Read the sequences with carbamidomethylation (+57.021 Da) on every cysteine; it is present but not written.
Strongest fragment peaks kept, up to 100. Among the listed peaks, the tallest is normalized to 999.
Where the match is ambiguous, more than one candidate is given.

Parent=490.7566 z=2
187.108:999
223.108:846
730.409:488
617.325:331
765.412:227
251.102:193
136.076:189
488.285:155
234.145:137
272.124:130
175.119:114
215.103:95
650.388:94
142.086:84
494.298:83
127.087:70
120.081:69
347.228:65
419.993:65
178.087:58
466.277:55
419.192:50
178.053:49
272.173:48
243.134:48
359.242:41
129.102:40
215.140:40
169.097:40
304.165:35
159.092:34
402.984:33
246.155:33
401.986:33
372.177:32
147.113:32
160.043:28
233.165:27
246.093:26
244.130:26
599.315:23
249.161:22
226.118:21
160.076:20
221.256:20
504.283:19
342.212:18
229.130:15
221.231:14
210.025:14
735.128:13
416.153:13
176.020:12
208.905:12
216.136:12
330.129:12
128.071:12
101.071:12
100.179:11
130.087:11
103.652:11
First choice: SYLEELAR
Match confidence: 99%
Lower-ranked matches: none
PTMs: none
Chemical formula: C43H69N11O15
Mass error: +1.2 ppm
Share of listed intensity explained: 46%
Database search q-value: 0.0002
Precursor neutral mass: 979.499 Da
Residues whose order the peaks leave open: S1-Y2
Peak assignments: imm(Y) = 136.076, y1+ = 175.119, LE-CO internal = 215.140, a2+ = 223.108, y2-NH3+ = 229.130, LE internal = 243.134, y2+ = 246.155, b2+ = 251.102, y3-NH3+ = 342.212, y3+ = 359.242, LEE internal = 372.177, y4+ = 488.285, y5-H2O+ = 599.315, y5+ = 617.325, y6+ = 730.409

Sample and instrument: The sample was digested using trypsin. Instrument: Orbitrap Fusion. Charge deconvolution was applied to those fragments whose charge was readable.